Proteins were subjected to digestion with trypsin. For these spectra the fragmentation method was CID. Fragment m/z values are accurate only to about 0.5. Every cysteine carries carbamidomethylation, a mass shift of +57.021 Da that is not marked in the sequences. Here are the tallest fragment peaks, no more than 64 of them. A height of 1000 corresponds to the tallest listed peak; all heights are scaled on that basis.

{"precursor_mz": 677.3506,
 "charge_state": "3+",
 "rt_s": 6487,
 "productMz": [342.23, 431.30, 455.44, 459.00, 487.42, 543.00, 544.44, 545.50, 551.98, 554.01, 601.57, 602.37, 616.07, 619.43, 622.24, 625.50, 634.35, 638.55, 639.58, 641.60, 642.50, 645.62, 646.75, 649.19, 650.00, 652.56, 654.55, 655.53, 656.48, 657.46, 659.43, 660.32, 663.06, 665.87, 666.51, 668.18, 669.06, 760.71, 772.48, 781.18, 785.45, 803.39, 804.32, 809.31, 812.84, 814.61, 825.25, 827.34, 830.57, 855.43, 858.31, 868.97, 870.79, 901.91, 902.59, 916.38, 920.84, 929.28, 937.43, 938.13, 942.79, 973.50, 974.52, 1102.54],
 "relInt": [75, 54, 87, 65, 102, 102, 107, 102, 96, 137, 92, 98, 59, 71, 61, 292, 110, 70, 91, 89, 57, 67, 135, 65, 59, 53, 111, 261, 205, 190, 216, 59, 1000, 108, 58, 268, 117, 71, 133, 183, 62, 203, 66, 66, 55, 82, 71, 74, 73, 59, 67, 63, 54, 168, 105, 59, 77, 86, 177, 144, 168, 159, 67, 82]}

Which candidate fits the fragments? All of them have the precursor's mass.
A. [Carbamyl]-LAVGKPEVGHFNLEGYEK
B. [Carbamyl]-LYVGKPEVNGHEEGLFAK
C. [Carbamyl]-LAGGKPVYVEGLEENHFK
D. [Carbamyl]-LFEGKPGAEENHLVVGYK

Candidate C. The b and y ion matches total 5 for A, 5 for B, 17 for C and 4 for D.

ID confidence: strong
Peak assignments: 342.23 is b4, 431.30 is y3, 487.42 is y8^2, 551.98 is y9^2, 601.57 is y10^2, 625.50 is y17^3, 666.51 is b7, 781.18 is y13^2, 785.45 is y6-H2O, 803.39 is y6, 804.32 is y6 isotope, 868.97 is b16^2, 901.91 is y16^2, 916.38 is y7, 937.43 is y17^2, 942.79 is b17^2, 973.50 is y8, 974.52 is y8 isotope, 1102.54 is y9